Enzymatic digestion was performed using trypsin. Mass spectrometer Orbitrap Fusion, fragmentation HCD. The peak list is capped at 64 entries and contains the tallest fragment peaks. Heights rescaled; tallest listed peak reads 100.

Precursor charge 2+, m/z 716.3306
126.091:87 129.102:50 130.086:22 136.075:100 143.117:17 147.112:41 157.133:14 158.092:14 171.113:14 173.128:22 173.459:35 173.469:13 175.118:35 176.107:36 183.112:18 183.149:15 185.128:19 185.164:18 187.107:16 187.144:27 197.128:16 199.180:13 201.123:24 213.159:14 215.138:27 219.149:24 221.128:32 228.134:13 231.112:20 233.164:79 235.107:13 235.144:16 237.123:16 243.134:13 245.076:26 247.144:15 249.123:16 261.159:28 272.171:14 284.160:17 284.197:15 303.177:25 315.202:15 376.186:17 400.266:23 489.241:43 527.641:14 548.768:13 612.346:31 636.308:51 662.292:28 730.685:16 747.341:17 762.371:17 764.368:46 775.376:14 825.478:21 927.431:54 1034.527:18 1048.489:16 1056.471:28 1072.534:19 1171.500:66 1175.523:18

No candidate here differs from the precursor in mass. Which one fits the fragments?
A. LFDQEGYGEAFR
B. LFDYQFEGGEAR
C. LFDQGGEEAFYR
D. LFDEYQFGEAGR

The answer is LFDEYQFGEAGR, option D. Series b and y, matched ions: 5 for A, 6 for B, 6 for C and 10 for D.

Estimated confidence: 99%
Assignments: immonium Y (136.075), a2 (233.164), y10 (1171.500), y8 (927.431), y6 (636.308), y7 (764.368), y5 (489.241), y1 (175.118), y9 (1056.471), b2 (261.159), y3 (303.177), y7-NH3 (747.341), b3 (376.186), y1-NH3 (158.092)